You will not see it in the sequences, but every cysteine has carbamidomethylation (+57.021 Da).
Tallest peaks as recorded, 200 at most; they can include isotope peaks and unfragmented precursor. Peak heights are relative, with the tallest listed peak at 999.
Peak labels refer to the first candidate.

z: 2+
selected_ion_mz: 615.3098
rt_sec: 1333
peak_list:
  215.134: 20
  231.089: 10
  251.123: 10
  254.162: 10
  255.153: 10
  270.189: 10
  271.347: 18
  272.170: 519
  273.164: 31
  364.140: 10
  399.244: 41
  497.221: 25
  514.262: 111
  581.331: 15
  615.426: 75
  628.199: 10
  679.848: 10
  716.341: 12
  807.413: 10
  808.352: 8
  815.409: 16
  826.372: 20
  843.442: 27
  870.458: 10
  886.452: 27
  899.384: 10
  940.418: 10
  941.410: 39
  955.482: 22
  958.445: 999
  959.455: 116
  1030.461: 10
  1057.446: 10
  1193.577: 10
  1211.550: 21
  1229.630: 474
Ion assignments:
mz,ion
958.445,b8
272.170,y2
959.455,b8 iso1
514.262,b4
941.410,b8-NH3
254.162,y2-H2O
270.189,b2
940.418,b8-H2O
Call: RLEDISEDPR [strong, 85%] or something unlisted [very weak, 15%]
Mods: none; Formula: C50H84N16O20; Theoretical neutral mass: 1228.6048 Da; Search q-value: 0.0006; Protein: Sodium/glucose cotransporter 2 (Slc5a2, Q923I7); Position in protein: 637-646; Stretches of unproven order: R1-L2, E3-D4, I5-D8, P9-R10

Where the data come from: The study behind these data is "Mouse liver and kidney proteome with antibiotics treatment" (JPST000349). The sample was prepared from Mus musculus. The digest was prepared with trypsin. Instrument of acquisition: TripleTOF 5600.